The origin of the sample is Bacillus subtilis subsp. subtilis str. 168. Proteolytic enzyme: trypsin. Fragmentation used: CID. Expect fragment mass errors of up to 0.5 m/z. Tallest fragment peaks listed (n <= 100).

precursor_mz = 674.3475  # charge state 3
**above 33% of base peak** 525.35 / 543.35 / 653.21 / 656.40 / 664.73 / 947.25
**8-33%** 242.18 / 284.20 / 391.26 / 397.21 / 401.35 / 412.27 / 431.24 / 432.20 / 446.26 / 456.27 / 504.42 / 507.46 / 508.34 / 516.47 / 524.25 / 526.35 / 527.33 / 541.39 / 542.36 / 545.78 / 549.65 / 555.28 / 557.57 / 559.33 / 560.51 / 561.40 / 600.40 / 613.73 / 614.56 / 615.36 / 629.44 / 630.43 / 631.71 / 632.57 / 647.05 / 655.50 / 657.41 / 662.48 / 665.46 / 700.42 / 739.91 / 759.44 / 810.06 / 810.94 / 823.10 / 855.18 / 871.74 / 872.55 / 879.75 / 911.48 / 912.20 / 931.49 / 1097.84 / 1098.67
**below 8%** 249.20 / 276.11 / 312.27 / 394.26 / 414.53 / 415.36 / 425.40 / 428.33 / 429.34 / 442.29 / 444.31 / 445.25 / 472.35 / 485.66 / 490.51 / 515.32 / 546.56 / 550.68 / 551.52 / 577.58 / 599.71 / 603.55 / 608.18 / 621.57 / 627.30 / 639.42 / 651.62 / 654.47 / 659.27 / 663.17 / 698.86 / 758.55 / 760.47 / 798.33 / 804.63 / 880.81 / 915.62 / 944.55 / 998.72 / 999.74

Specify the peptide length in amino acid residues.
A total of 18 residues.

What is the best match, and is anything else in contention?
KALTETDGDM[Oxidation]DKAIDLLR
How sure: 0.99

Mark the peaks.
b5+: 543.35
y17++: 947.25
b5-H2O+: 525.35
y15++: 855.18
y11++ or y17+++: 631.71
y6+: 700.42
y5+: 629.44
y16++: 911.48
b5-H2O+ M+1: 526.35
y9++: 545.78
b7+: 759.44
y3+: 401.35
y5+ M+1: 630.43
y4+: 516.47
b9+: 931.49
y13++: 739.91
b7+ M+1: 760.47
y14++: 804.63
b8-H2O+: 798.33
y10++: 603.55

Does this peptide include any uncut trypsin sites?
2, on the C-terminal side of K1 and K12.

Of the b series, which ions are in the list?
b5, b7 and b9.